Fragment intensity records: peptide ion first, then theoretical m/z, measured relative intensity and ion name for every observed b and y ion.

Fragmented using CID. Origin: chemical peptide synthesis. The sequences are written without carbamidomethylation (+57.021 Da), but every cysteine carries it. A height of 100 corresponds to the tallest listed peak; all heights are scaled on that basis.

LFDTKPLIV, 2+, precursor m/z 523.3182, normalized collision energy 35
785.477 <100> y7,
464.779 <63> b8^2,
928.550 <40> b8,
261.160 <32> b2,
441.307 <19> y4,
477.234 <19> b4,
670.450 <15> y6,
569.402 <14> y5,
815.466 <14> b7,
376.187 <13> b3,
466.776 <13> y8^2,
605.329 <12> b5,
932.545 <6> y8,
231.170 <5> y2,
408.237 <4> b7^2

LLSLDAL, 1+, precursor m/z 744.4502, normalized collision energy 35
613.356 <100> b6,
542.318 <64> b5,
518.282 <31> y5,
631.366 <9> y6,
314.207 <7> b3,
431.250 <7> y4,
427.292 <6> b4,
227.175 <3> b2,
318.166 <2> y3

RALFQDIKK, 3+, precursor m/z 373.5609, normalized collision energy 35
341.230 <100> b3,
503.319 <77> y4,
488.298 <67> b4,
194.650 <30> y3^2,
731.383 <19> b6,
631.377 <18> y5,
388.292 <15> y3,
486.785 <13> b8^2,
147.113 <11> y1,
275.208 <10> y2,
252.163 <9> y4^2,
308.682 <9> b5^2,
316.192 <9> y5^2,
389.727 <9> y6^2,
228.146 <7> b2,
244.653 <7> b4^2,
844.468 <7> b7,
422.737 <6> b7^2,
616.357 <6> b5,
366.195 <3> b6^2,
446.269 <1> y7^2,
778.446 <1> y6

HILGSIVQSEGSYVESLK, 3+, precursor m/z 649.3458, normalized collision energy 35
882.457 <100> y8,
621.372 <57> b6,
604.817 <50> b12^2,
720.440 <44> b7,
800.404 <40> b15^2,
735.883 <39> b14^2,
532.790 <32> b10^2,
575.340 <31> y5,
613.799 <31> y11^2,
848.499 <28> b8,
549.769 <25> y10^2,
360.724 <24> b7^2,
468.269 <24> b9^2,
476.271 <24> y4,
738.403 <23> y6,
900.462 <22> b17^2,
825.435 <21> y7,
686.349 <19> b13^2,
1011.499 <19> y9,
1098.531 <19> y10,
347.229 <18> y3,
424.753 <13> b8^2,
561.301 <13> b11^2,
843.920 <10> b16^2,
791.902 <9> y15^2,
663.333 <8> y12^2,
935.531 <5> b9,
508.288 <4> b5,
1226.590 <4> y11,
506.253 <3> y9^2,
1208.627 <3> b12,
251.150 <2> b2,
260.197 <2> y2,
364.234 <2> b3,
311.190 <1> b6^2,
369.705 <1> y6^2,
719.875 <1> y13^2,
763.391 <1> y14^2,
1064.573 <1> b10